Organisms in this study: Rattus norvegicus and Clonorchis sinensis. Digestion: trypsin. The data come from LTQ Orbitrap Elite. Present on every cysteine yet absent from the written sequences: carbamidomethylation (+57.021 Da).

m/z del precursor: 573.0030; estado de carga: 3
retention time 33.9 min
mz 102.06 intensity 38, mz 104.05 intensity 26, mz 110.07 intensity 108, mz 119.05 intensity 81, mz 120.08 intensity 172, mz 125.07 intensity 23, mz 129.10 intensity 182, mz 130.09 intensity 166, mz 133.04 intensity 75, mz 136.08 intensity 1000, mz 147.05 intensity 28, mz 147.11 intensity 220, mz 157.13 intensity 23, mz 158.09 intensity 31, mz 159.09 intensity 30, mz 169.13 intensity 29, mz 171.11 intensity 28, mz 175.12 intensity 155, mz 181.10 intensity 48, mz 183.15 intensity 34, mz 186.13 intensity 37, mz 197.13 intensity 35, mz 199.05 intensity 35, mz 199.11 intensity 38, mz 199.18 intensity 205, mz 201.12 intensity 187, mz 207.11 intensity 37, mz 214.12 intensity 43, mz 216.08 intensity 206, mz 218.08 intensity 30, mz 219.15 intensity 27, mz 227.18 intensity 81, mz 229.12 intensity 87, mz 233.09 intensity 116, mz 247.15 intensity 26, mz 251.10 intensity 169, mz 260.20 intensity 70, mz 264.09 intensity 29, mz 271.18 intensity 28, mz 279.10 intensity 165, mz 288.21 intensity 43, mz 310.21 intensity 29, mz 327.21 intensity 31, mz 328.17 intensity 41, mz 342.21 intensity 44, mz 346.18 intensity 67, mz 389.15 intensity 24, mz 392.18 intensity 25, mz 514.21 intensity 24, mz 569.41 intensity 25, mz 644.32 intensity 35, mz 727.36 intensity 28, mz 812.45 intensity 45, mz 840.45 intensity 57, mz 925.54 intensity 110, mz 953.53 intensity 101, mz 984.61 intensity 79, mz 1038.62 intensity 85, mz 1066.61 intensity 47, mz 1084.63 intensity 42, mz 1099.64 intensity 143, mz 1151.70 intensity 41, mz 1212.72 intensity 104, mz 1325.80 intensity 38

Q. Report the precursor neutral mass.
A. Evaluating 3 × (m/z − 1.00728) gives 1715.987 Da.

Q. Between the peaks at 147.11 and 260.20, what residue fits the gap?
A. Here the gap is 113.09, a match for leucine or isoleucine (L/I) with its residue mass of 113.08.

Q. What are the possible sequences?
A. YDIIIDCVRPVLLK (99%)

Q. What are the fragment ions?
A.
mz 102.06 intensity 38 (?), mz 104.05 intensity 26 (?), mz 110.07 intensity 108 (?), mz 119.05 intensity 81 (?), mz 120.08 intensity 172 (?), mz 125.07 intensity 23 (?), mz 129.10 intensity 182 (y1-H2O), mz 130.09 intensity 166 (y1-NH3), mz 133.04 intensity 75 (immonium C(cam)), mz 136.08 intensity 1000 (immonium Y), mz 147.05 intensity 28 (?), mz 147.11 intensity 220 (y1), mz 157.13 intensity 23 (?), mz 158.09 intensity 31 (?), mz 159.09 intensity 30 (?), mz 169.13 intensity 29 (PV-CO internal), mz 171.11 intensity 28 (?), mz 175.12 intensity 155 (?), mz 181.10 intensity 48 (?), mz 183.15 intensity 34 (?), mz 186.13 intensity 37 (?), mz 197.13 intensity 35 (PV internal), mz 199.05 intensity 35 (?), mz 199.11 intensity 38 (?), mz 199.18 intensity 205 (II-CO internal), mz 201.12 intensity 187 (DI-CO internal), mz 207.11 intensity 37 (?), mz 214.12 intensity 43 (?), mz 216.08 intensity 206 (?), mz 218.08 intensity 30 (?), mz 219.15 intensity 27 (?), mz 227.18 intensity 81 (II internal), mz 229.12 intensity 87 (DI internal), mz 233.09 intensity 116 (?), mz 247.15 intensity 26 (?), mz 251.10 intensity 169 (a2), mz 260.20 intensity 70 (y2), mz 264.09 intensity 29 (?), mz 271.18 intensity 28 (?), mz 279.10 intensity 165 (b2), mz 288.21 intensity 43 (?), mz 310.21 intensity 29 (PVL internal), mz 327.21 intensity 31 (?), mz 328.17 intensity 41 (?), mz 342.21 intensity 44 (?), mz 346.18 intensity 67 (?), mz 389.15 intensity 24 (IDC internal), mz 392.18 intensity 25 (b3), mz 514.21 intensity 24 (?), mz 569.41 intensity 25 (y5), mz 644.32 intensity 35 (?), mz 727.36 intensity 28 (?), mz 812.45 intensity 45 (?), mz 840.45 intensity 57 (?), mz 925.54 intensity 110 (?), mz 953.53 intensity 101 (?), mz 984.61 intensity 79 (y8), mz 1038.62 intensity 85 (?), mz 1066.61 intensity 47 (?), mz 1084.63 intensity 42 (?), mz 1099.64 intensity 143 (y9), mz 1151.70 intensity 41 (?), mz 1212.72 intensity 104 (y10), mz 1325.80 intensity 38 (y11)

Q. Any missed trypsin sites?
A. None present.

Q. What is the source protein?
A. Reticulon-4-interacting protein 1, mitochondrial (CSKR_108544, A0A8T1MKX0, Clonorchis sinensis), residues 286 to 299; the same sequence is also encoded elsewhere (other genes: 1).

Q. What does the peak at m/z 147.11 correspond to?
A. m/z 147.11 = y1; the last residue (K), charge 1+.

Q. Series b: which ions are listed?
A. b2 and b3.